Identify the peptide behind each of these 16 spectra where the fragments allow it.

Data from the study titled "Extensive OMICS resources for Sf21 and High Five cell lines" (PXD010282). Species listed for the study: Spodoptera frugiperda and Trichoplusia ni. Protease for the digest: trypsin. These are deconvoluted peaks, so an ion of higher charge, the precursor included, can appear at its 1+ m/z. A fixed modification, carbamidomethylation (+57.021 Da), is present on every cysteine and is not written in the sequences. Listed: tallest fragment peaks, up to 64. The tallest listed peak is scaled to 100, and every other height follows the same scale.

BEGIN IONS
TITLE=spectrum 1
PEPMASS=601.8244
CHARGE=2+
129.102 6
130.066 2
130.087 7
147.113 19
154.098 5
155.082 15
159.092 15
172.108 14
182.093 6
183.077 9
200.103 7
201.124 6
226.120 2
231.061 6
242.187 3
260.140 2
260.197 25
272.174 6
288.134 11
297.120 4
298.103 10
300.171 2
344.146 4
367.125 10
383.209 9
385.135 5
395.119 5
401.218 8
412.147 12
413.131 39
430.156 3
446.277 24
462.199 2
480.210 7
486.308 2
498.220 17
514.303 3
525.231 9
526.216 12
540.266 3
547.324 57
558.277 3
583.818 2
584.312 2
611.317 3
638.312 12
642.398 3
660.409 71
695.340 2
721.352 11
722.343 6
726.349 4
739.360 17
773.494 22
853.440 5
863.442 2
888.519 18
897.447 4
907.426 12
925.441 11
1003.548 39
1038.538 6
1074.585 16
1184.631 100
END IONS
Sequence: QADDIITWLK, very high
Theoretical neutral mass: 1201.6343 Da | Residues the ladder does not order: none
Marked peaks: 660.409 y(5), 547.324 y(4), 1003.548 y(8), 413.131 b(4)-NH3, 260.197 y(2), 446.277 y(3), 773.494 y(6), 147.113 y(1), 888.519 y(7), 739.360 b(7)-H2O, 1074.585 y(9), 159.092 imm W, 172.108 a(2), 412.147 b(4)-H2O, 638.312 b(6)-H2O, 526.216 b(5)-NH3, 925.441 b(8)-H2O, 288.134 internal TW, 298.103 b(3)-NH3, 525.231 b(5)-H2O, 383.209 internal ITW-H2O, 183.077 b(2)-NH3, 401.218 internal ITW, 130.087 y(1)-NH3, 200.103 b(2), 231.061 internal DD, 129.102 y(1)-H2O, 182.093 b(2)-H2O, 272.174 internal WL-CO, 344.146 internal DDI, 297.120 b(3)-H2O, 642.398 y(5)-H2O, 514.303 internal IITW, 430.156 b(4), 242.187 y(2)-H2O, 260.140 internal TW-CO, 300.171 internal WL

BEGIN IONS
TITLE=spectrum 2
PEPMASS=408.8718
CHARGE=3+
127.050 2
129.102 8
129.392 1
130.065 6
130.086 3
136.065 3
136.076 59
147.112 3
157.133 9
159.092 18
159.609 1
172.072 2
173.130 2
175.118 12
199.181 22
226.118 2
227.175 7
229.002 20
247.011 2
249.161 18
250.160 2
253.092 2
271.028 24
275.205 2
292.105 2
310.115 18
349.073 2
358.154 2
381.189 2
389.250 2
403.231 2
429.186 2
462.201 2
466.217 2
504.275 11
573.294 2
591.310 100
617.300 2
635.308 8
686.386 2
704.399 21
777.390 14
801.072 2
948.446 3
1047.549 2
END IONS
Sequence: YLGNWSDNKK, very high
Theoretical neutral mass: 1223.5935 Da | Residues the ladder does not order: Y1-L2, G3-N4
Marked peaks: 591.310 y(5), 136.076 imm Y, 249.161 a(2), 159.092 imm W, 777.390 y(6), 504.275 y(4), 129.102 y(1)-H2O, 130.086 y(1)-NH3, 948.446 y(8), 147.112 y(1), 573.294 y(5)-H2O, 466.217 y(8)-NH3²⁺, 172.072 internal GN, 389.250 y(3), 275.205 y(2)

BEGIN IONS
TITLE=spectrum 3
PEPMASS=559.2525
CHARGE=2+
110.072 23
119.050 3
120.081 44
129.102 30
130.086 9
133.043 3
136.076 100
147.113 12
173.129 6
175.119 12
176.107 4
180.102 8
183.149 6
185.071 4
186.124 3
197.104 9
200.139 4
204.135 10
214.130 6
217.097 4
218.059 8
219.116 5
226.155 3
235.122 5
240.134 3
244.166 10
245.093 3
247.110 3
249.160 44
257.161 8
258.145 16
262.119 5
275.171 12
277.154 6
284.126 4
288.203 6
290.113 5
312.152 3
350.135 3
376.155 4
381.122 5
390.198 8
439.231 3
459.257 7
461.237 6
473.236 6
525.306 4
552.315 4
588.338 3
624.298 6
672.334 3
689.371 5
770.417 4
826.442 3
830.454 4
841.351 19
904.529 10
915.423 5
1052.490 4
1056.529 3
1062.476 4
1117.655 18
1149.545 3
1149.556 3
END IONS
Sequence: YLGCYADQK, very high
Theoretical neutral mass: 1116.4910 Da | Residues the ladder does not order: Y1-L2, G3-C4
Marked peaks: 136.076 imm Y, 249.160 a(2), 129.102 y(1)-H2O, 841.351 y(7), 258.145 y(2)-NH3, 147.113 y(1), 275.171 y(2), 130.086 y(1)-NH3, 257.161 y(2)-H2O, 390.198 y(3), 277.154 b(2), 624.298 y(5), 461.237 y(4), 381.122 internal GCY, 350.135 internal YAD, 133.043 imm C(cam)

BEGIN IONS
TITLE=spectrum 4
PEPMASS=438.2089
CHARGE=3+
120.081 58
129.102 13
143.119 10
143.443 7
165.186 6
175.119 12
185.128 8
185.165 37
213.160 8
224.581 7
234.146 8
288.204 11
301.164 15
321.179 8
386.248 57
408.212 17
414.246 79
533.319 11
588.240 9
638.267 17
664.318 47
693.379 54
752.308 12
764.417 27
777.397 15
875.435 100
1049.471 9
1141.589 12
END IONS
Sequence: RSGIFNDDSSSK, very high
Theoretical neutral mass: 1311.6055 Da | Source protein: Centrosome-associated zinc finger protein CP190 (LOC113503303, A0A7E5WJU0) | Residues the ladder does not order: R1-G3, S11-K12
Marked peaks: 414.246 b(4), 120.081 imm F, 408.212 y(4), 638.267 y(6), 301.164 b(3), 129.102 y(1)-H2O, 752.308 y(7), 321.179 y(3), 234.146 y(2)

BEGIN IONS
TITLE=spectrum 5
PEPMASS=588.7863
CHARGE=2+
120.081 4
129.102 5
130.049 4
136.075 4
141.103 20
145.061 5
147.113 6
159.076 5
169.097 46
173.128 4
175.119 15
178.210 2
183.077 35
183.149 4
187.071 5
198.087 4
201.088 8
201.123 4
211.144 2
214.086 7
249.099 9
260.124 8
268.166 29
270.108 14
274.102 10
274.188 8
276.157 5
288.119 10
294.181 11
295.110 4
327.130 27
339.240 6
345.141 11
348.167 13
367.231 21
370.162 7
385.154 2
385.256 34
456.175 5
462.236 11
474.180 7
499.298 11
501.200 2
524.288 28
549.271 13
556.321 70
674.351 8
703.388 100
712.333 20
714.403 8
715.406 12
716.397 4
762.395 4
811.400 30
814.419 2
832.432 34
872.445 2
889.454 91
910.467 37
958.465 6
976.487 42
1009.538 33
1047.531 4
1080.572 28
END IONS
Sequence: [Acetyl]-SASGEFGNPLR, very high
Theoretical neutral mass: 1175.5571 Da | Residues the ladder does not order: P9-L10
Marked peaks: 703.388 y(6), 889.454 y(8), 556.321 y(5), 976.487 y(9), 183.077 b(2)-H2O, 385.256 y(3), 832.432 y(7), 327.130 b(4)-H2O, 175.119 y(1), 270.108 b(3)-H2O, 499.298 y(4), 345.141 b(4), 274.102 internal SGE, 288.119 b(3), 201.088 b(2), 260.124 a(3), 474.180 b(5), 187.071 internal GE, 456.175 b(5)-H2O, 159.076 internal AS, 145.061 internal SG, 1047.531 y(10), 130.049 b(1), 183.149 internal PL-CO, 120.081 imm F, 814.419 y(7)-H2O, 211.144 internal PL

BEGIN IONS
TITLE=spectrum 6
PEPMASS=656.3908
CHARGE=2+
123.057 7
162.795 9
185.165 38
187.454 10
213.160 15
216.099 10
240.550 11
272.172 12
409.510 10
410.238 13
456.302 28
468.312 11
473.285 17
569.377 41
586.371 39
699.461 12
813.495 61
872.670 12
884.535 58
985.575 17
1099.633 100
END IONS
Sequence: VLNTANILNALR, very high
Theoretical neutral mass: 1310.7670 Da | Source protein: Tubulin glycylase 3C (LOC113508846, A0A7E5X3L3) | Residues the ladder does not order: V1-L2, N9-R12
Marked peaks: 1099.633 y(10), 813.495 y(7), 884.535 y(8), 586.371 y(5), 185.165 a(2), 473.285 y(4), 985.575 y(9), 213.160 b(2), 410.238 b(4)-H2O, 699.461 y(6), 216.099 internal NT

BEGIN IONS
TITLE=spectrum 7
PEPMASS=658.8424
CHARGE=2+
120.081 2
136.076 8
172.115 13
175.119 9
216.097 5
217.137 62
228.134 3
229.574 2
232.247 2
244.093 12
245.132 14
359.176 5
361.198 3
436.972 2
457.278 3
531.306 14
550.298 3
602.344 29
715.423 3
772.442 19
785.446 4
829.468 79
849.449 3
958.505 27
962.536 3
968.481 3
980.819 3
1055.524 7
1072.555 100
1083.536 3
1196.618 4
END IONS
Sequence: MINEGGIAGLWR, very high
Theoretical neutral mass: 1315.6707 Da | Source protein: Calcium-binding mitochondrial carrier protein SCaMC-2 (LOC113499828, A0A7E5W6A7) | Residues the ladder does not order: M1-I2, G9-L10
Marked peaks: 1072.555 y(10), 829.468 y(8), 217.137 a(2), 602.344 y(5), 958.505 y(9), 772.442 y(7), 245.132 b(2), 531.306 y(4), 244.093 internal NE, 175.119 y(1), 1055.524 y(10)-NH3, 359.176 b(3), 216.097 internal NE-CO, 715.423 y(6), 228.134 internal IN, 361.198 y(2)

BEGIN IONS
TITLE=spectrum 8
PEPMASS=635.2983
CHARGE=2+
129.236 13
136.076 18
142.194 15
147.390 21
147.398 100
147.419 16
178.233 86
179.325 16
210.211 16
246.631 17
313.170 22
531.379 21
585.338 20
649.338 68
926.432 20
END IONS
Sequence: TNQNYGNAM[Oxidation]LK, low
Marked peaks: 649.338 y(6), 926.432 y(8), 585.338 y(6)-CH4SO, 136.076 imm Y

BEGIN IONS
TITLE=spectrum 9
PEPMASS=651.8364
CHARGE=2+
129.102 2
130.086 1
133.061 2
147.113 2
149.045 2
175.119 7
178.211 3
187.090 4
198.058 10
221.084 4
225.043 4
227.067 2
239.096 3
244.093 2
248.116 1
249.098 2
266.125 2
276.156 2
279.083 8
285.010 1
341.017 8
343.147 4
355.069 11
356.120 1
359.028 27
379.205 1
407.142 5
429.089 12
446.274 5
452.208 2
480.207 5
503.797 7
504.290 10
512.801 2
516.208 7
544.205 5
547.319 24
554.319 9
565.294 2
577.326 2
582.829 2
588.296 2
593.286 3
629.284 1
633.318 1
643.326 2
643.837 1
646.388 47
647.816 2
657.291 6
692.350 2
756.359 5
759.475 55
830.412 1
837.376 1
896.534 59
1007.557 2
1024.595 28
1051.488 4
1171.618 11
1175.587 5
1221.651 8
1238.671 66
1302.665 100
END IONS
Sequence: MM[Oxidation]QHLVTSALR, moderate; or M[Oxidation]MQHLVTSALR, very low
Localization is not certain.
Source protein: ER membrane protein complex subunit 8/9 homolog (LOC113498052, A0A7E5VZJ6)
Marked peaks (top candidate): 1302.665 p, 896.534 y(8), 759.475 y(7), 646.388 y(6), 1024.595 y(9), 547.319 y(5), 1171.618 y(10), 504.290 y(9)-NH3²⁺, 279.083 b(2), 516.208 a(4), 503.797 y(9)-H2O²⁺, 175.119 y(1), 657.291 b(5), 756.359 b(6), 544.205 b(4), 480.207 b(4)-CH4SO, 407.142 b(3), 446.274 y(4), 343.147 b(3)-CH4SO, 593.286 b(5)-CH4SO, 512.801 y(9)²⁺, 1007.557 y(9)-NH3, 643.326 p-NH3²⁺, 266.125 internal QH

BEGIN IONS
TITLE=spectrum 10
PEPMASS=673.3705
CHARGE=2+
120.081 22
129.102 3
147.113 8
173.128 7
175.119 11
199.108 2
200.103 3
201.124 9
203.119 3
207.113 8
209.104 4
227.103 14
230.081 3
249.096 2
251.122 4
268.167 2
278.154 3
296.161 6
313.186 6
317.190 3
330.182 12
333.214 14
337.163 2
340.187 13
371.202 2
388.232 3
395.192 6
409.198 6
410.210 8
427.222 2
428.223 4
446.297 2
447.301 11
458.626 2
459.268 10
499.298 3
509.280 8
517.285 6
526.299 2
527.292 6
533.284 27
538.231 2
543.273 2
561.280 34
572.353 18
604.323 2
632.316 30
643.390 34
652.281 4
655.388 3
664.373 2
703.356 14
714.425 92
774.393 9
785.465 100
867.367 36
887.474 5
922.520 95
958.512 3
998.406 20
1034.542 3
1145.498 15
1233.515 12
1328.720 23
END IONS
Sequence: [Gln->pyro-Glu]-QLAQHAAALAAAAR, very high
Theoretical neutral mass: 1344.7262 Da | Source protein: Rap1 GTPase-GDP dissociation stimulator 1-A (LOC113495325, A0A7E5VNE1) | Residues the ladder does not order: Q1-A3
Marked peaks: 785.465 y(9), 922.520 y(10), 714.425 y(8), 561.280 b(5), 643.390 y(7), 632.316 b(6), 533.284 a(5), 572.353 y(6), 703.356 b(7), 175.119 y(1), 459.268 y(5), 774.393 b(8), 207.113 b(2)-H2O, 517.285 y(11)-NH3²⁺, 296.161 b(3), 313.186 internal LAQ, 887.474 b(9), 209.104 internal HA, 200.103 internal AQ, 388.232 y(4), 317.190 y(3), 958.512 b(10), 278.154 b(3)-H2O, 543.273 b(5)-H2O, 268.167 a(3), 664.373 p-H2O²⁺, 337.163 internal AQH, 604.323 a(6), 371.202 y(4)-NH3

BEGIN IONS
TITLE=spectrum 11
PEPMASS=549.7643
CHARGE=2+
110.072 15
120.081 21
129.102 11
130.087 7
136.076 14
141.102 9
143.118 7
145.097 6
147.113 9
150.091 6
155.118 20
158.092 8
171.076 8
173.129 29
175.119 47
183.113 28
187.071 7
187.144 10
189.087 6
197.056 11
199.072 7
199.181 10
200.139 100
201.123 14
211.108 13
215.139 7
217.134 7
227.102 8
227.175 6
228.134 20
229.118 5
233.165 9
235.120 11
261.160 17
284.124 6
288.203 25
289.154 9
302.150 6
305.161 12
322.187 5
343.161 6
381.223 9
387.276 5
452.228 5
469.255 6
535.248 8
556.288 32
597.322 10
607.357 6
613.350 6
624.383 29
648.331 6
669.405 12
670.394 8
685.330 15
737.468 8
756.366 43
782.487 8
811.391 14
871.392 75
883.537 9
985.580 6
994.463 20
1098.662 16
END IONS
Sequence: NLDAESFFR, very high
Theoretical neutral mass: 1097.5142 Da | Residues the ladder does not order: N1-L2
Marked peaks: 200.139 a(2), 871.392 y(7), 175.119 y(1), 756.366 y(6), 556.288 y(4), 120.081 imm F, 228.134 b(2), 685.330 y(5), 201.123 internal LD-CO, 211.108 b(2)-NH3, 305.161 y(2)-NH3, 158.092 y(1)-NH3, 187.071 internal DA, 343.161 b(3), 469.255 y(3), 452.228 y(3)-NH3, 229.118 internal LD, 322.187 y(2)

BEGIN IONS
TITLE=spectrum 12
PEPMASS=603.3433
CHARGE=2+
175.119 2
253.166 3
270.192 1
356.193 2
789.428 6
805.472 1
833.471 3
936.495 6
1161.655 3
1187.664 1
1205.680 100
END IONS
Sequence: LRFPFTAPTR, high
Theoretical neutral mass: 1204.6717 Da | Source protein: Large ribosomal subunit protein eL14 (LOC113496656, A0A7E5VUD1) | Residues the ladder does not order: L1-R2, P4-A7, P8-T9
Marked peaks: 1205.680 p, 936.495 y(8), 789.428 y(7), 253.166 b(2)-NH3, 833.471 b(7), 175.119 y(1), 356.193 y(3)-NH3, 270.192 b(2), 805.472 a(7)

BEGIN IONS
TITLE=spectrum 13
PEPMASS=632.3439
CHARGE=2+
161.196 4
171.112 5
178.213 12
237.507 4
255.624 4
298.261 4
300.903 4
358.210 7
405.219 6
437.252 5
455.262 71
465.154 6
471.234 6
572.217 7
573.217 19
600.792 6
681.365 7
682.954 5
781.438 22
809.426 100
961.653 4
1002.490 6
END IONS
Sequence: ERGQPLQPPGGK, high
Theoretical neutral mass: 1262.6731 Da | Residues the ladder does not order: E1-Q4, P5-L6, P9-K12
Marked peaks: 809.426 b(7), 455.262 y(5), 781.438 a(7), 358.210 y(4), 681.365 b(6), 405.219 b(7)²⁺, 471.234 b(4)

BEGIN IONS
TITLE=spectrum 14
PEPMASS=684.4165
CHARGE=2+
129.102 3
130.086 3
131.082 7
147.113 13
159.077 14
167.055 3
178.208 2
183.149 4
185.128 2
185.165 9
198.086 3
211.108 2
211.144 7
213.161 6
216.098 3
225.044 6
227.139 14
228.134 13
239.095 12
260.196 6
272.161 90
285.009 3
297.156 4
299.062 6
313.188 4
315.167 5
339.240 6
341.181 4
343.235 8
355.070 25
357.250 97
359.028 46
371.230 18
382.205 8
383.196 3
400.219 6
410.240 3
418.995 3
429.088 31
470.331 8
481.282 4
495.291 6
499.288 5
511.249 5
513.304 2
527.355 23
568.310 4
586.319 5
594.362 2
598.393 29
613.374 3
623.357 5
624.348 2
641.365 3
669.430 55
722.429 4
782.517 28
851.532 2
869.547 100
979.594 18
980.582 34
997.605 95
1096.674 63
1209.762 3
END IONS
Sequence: SAIVQSIAAGLPLK, very high
Theoretical neutral mass: 1366.8184 Da | Source protein: unspecific monooxygenase (LOC113500158, A0A7E5W7Q6) | Residues the ladder does not order: S1-A2
Marked peaks: 869.547 y(9), 357.250 y(3), 997.605 y(10), 272.161 b(3), 1096.674 y(11), 669.430 y(7), 980.582 y(10)-NH3, 598.393 y(6), 782.517 y(8), 527.355 y(5), 979.594 y(10)-H2O, 371.230 b(4), 159.077 b(2), 228.134 internal VQ, 147.113 y(1), 185.165 internal IV-CO, 343.235 a(4), 470.331 y(4), 211.144 internal LP, 131.082 a(2), 400.219 internal QSIA, 213.161 internal IV, 339.240 y(3)-H2O, 260.196 y(2), 499.288 b(5), 315.167 internal VQS, 586.319 b(6), 568.310 b(6)-H2O, 297.156 internal VQS-H2O, 481.282 b(5)-H2O, 183.149 internal LP-CO, 313.188 internal IAAG, 216.098 internal QS, 130.086 y(1)-NH3, 198.086 internal QS-H2O, 1209.762 y(12), 129.102 y(1)-H2O, 185.128 internal AI, 851.532 y(9)-H2O

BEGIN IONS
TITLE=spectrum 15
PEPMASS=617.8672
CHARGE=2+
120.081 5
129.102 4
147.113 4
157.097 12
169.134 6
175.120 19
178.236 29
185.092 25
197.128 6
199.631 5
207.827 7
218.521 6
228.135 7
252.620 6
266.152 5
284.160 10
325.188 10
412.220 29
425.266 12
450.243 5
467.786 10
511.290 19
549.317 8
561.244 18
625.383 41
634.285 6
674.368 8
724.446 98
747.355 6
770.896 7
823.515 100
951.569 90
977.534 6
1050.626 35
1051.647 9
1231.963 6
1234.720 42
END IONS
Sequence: SPVQVVSIIHR, very high
Theoretical neutral mass: 1233.7194 Da | Residues the ladder does not order: S1-P2, S7-I8, I9-H10
Marked peaks: 823.515 y(7), 724.446 y(6), 951.569 y(8), 1234.720 p, 625.383 y(5), 1050.626 y(9), 412.220 b(4), 185.092 b(2), 175.120 y(1), 511.290 b(5), 157.097 a(2), 425.266 y(3), 284.160 b(3), 325.188 internal PVQ, 228.135 internal VQ, 197.128 internal PV, 169.134 internal PV-CO, 266.152 b(3)-H2O

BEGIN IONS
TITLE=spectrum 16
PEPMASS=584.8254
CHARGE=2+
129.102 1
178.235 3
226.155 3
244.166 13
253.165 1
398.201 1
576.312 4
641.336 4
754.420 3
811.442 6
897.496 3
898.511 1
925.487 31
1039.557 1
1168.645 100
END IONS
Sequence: IRQNELGNPK, high
Theoretical neutral mass: 1167.6360 Da | Residues the ladder does not order: I1-E5, P9-K10
Marked peaks: 1168.645 p, 925.487 b(8), 244.166 y(2), 811.442 b(7), 641.336 b(5), 576.312 p-NH3²⁺, 754.420 b(6), 897.496 a(8), 226.155 y(2)-H2O, 253.165 b(2)-NH3, 398.201 y(4)-NH3, 129.102 y(1)-H2O